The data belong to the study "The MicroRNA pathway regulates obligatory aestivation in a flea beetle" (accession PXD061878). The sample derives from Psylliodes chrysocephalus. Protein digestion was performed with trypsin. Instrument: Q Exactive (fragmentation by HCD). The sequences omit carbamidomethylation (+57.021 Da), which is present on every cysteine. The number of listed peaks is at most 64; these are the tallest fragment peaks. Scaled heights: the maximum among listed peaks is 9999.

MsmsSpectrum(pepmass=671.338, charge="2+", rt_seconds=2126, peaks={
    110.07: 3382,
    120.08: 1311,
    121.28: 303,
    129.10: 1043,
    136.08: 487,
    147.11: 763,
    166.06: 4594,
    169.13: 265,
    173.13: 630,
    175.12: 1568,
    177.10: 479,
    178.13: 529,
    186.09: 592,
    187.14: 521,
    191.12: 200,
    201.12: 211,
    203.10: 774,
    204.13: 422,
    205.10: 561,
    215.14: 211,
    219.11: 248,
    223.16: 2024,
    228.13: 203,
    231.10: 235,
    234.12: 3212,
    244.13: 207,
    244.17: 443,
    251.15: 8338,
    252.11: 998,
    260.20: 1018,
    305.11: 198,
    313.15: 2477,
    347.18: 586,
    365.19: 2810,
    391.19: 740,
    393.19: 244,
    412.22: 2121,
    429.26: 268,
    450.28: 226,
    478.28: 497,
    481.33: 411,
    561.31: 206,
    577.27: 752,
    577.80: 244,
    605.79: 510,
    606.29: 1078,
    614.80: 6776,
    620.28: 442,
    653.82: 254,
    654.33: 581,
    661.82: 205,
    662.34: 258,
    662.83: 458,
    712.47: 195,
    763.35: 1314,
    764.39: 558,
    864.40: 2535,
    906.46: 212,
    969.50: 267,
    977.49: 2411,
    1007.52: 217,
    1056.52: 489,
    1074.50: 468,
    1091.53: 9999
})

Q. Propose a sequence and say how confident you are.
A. IHNLTWWSER
Estimated probability: 99%

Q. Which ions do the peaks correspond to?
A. 175.12 is y1; 391.19 is y3; 577.27 is y4; 763.35 is y5; 864.40 is y6; 977.49 is y7; 1091.53 is y8; 614.80 is y9^2+; 251.15 is b2; 365.19 is b3; 478.28 is b4; 1074.50 is y8-17; 605.79 is y9-18^2+; 606.29 is y9-17^2+; 347.18 is b3-18; 561.31 is b5-18; 223.16 is a2; 450.28 is a4; 662.34 is prec-18^2+; 662.83 is prec-17^2+; 187.14 is internal LT-28; 215.14 is internal LT; 228.13 is internal NL; 252.11 is internal HN; 110.07 is H immonium

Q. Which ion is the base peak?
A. The ion y8 accounts for m/z 1091.53: the last 8 residues (NLTWWSER), charge 1+.

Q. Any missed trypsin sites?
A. Missed cleavages: none.

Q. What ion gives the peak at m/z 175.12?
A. m/z 175.12 is identified as y1, representing the last residue (R), charge 1+.